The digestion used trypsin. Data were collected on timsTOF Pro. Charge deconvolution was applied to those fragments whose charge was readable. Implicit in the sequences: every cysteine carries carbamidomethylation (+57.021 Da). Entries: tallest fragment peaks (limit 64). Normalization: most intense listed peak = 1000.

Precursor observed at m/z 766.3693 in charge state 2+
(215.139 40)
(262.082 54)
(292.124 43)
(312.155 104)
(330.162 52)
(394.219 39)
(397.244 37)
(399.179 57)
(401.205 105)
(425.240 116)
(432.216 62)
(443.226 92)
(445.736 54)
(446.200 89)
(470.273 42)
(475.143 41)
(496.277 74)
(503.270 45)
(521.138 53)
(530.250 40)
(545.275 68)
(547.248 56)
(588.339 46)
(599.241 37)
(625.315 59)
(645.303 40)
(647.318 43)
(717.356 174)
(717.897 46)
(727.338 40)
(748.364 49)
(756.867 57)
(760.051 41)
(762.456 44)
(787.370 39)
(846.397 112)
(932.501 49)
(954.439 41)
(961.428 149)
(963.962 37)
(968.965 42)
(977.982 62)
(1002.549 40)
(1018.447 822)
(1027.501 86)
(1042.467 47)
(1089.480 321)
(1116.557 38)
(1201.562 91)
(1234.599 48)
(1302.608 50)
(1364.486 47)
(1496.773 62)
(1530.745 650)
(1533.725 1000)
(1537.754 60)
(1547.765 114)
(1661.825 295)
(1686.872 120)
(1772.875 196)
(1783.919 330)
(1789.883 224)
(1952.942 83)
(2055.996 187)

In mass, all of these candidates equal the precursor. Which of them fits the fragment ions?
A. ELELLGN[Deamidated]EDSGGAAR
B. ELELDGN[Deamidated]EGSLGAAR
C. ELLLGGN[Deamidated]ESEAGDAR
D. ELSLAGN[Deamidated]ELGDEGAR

Option D.

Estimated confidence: 0.90
Ion assignments: 215.139 a2, 312.155 b3-H2O, 330.162 b3, 425.240 b4-H2O, 432.216 y4, 496.277 b5-H2O, 547.248 y5, 645.303 y13^2, 717.356 y7, 846.397 y8, 961.428 y9, 1018.447 y10, 1089.480 y11